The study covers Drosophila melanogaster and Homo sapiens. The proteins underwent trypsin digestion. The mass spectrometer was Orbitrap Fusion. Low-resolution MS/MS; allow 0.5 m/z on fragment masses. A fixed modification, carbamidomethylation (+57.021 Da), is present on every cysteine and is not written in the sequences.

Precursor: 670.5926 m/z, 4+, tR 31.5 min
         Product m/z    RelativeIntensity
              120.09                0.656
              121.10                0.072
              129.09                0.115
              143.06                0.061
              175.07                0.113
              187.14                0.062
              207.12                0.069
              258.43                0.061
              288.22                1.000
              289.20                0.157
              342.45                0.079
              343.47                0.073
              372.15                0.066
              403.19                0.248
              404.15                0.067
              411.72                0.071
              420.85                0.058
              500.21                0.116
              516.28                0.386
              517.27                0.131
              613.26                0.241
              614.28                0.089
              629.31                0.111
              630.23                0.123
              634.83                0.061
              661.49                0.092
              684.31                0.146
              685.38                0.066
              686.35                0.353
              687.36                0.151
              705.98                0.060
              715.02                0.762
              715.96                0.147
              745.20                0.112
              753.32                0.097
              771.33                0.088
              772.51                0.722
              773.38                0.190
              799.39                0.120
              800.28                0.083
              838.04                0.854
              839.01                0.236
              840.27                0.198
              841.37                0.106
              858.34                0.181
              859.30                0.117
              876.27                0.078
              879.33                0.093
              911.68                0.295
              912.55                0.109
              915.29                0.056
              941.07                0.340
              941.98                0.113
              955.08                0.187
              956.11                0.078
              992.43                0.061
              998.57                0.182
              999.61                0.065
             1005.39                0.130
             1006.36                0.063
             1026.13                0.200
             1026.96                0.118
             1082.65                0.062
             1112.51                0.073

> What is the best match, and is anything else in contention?
KLEEIASSFMDCRPTDLGLLDLR
Estimated probability: 99%

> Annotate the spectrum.
120.09 imm F, 175.07 y1, 288.22 y2, 403.19 y3, 404.15 y3 iso1, 500.21 b4, 516.28 y4, 517.27 y4 iso1, 613.26 b5, 614.28 b5 iso1, 629.31 y5, 634.83 y11 2+, 684.31 b6, 685.38 b6 iso1, 686.35 y6, 687.36 y6 iso1, 715.02 y12 2+, 753.32 b7-H2O, 771.33 b7, 772.51 y13 2+, 799.39 y7, 838.04 y14 2+, 858.34 b8, 859.30 b8 iso1, 911.68 y15 2+, 941.07 b16 2+, 955.08 y16 2+, 998.57 y17 2+, 1005.39 b9, 1006.36 b9 iso1, 1026.13 b18 2+, 1082.65 b19 2+, 1112.51 y10